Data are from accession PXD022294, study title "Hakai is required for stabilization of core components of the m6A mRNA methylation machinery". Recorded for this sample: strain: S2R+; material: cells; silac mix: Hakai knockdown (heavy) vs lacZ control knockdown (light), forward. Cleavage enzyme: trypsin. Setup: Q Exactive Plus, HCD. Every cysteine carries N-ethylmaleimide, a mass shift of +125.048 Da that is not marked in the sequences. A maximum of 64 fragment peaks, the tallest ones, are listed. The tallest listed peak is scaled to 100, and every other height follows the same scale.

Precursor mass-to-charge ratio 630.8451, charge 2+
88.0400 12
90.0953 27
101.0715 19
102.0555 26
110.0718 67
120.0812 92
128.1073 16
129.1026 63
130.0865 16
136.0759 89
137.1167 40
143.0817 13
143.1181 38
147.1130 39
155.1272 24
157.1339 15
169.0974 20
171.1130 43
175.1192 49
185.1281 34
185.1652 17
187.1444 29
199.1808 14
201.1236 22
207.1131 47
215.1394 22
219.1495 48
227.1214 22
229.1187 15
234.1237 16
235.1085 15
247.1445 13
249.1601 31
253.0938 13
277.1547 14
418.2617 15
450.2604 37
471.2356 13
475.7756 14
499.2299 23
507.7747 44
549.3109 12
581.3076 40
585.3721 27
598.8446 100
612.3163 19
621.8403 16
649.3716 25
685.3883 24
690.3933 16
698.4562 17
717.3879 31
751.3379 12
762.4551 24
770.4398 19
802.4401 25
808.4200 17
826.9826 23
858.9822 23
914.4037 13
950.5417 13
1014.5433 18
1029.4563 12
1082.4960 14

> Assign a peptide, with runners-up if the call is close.
VFDHIM(ox)LLTR
Conf.: 99%

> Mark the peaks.
| m/z | ion |
|---|---|
| 88.0400 | immonium D |
| 110.0718 | immonium H |
| 120.0812 | immonium F |
| 175.1192 | y1 |
| 219.1495 | a2 |
| 247.1445 | b2 |
| 418.2617 | y7-CH4SO²⁺ |
| 450.2604 | y7²⁺ |
| 471.2356 | a4 |
| 475.7756 | y8-CH4SO²⁺ |
| 499.2299 | b4 |
| 507.7747 | y8²⁺ |
| 549.3109 | y9-CH4SO²⁺ |
| 581.3076 | y9²⁺ |
| 585.3721 | y5-CH4SO |
| 598.8446 | p-CH4SO²⁺ |
| 612.3163 | b5 |
| 621.8403 | p-H2O²⁺ |
| 649.3716 | y5 |
| 698.4562 | y6-CH4SO |
| 762.4551 | y6 |
| 950.5417 | y8-CH4SO |
| 1014.5433 | y8 |

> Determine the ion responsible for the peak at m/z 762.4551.
Ion y6 is the peak at m/z 762.4551: the last 6 residues (IMLLTR), charge 1+.